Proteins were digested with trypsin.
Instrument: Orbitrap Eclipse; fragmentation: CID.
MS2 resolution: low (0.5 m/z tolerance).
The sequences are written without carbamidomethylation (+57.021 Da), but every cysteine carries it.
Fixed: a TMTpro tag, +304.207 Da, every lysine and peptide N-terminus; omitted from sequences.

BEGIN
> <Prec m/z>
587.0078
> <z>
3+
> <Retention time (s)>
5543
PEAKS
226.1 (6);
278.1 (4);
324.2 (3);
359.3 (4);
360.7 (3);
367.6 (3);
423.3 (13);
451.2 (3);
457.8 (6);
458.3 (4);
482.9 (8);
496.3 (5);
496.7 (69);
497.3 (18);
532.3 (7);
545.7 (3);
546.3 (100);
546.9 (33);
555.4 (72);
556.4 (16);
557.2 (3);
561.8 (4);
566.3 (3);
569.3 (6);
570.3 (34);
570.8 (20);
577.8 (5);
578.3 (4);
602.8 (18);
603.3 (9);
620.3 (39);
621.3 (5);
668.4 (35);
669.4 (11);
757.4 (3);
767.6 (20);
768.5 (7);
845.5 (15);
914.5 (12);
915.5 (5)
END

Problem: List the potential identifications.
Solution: DEAPQFVLPLVAR
Match probability: 99%

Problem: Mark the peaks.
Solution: y4+ 458.3, y5+ 555.4, y5++ 278.1, y6+ 668.4, y7+ 767.6, y8+ 914.5, y8++ 457.8, y10++ 570.3, b3+ 620.3, b5+ 845.5, b5++ 423.3, b6++ 496.7, b7++ 546.3, b8++ 602.8, b11++ 757.4, y5+ 13C 556.4, b3+ 13C 621.3, y6+ 13C 669.4, y7+ 13C 768.5, y8+ 13C 915.5

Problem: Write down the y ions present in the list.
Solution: y4, y5, y6, y7, y8 and y10.